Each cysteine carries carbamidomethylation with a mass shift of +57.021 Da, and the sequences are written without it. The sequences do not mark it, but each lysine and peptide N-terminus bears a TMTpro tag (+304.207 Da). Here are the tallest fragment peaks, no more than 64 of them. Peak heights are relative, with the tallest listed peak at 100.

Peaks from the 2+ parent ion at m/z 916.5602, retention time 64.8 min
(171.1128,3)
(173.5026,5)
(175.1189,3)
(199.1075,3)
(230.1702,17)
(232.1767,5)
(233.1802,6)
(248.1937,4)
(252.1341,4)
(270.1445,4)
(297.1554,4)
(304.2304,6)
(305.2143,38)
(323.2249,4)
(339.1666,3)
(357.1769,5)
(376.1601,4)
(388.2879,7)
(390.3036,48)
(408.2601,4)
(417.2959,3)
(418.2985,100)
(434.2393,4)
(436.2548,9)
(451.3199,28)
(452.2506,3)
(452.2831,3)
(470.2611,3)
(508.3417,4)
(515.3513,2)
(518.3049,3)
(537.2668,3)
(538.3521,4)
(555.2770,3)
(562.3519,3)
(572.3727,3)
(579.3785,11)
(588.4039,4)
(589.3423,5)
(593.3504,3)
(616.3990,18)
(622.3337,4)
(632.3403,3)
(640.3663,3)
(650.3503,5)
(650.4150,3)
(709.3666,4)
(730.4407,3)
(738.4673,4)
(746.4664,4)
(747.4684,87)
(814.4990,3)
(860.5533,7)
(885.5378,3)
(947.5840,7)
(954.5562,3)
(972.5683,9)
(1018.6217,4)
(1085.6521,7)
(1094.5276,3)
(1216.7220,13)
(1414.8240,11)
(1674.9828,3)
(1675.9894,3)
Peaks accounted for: 451.32 y1 | 579.38 y2 | 650.42 y3 | 747.47 y4 | 860.55 y5 | 947.58 y6 | 1018.62 y7 | 1216.72 y9 | 1414.82 y11 | 418.30 b1 | 515.35 b2 | 616.40 b3 | 814.50 b5 | 885.54 b6 | 972.57 b7 | 1085.65 b8 | 562.35 y2-NH3 | 730.44 y4-NH3 | 954.56 b7-H2O | 390.30 a1 | 588.40 a3 | 171.11 int PT-CO | 199.11 int PT | 252.13 int PTA-H2O | 270.14 int PTA | 297.16 int PAQ | 357.18 int PTAS | 470.26 int PTASL | 555.28 int PTPTAS | 305.21 tag ion
Potential peptides:
1. LPTPTASLPAQK	99%
PTMs: only the fixed ones; Calculated mass: 1831.1064 Da; Mass error: -0.3 ppm; Matched intensity: 74%; Bonds covered: 10 of 11; Organism: Rattus norvegicus

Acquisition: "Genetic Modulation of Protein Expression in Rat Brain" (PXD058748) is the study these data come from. The sample comes from Rattus norvegicus. Sample conditions: material: whole brain. The protease here was trypsin. MS/MS on Orbitrap Fusion, fragmentation by HCD.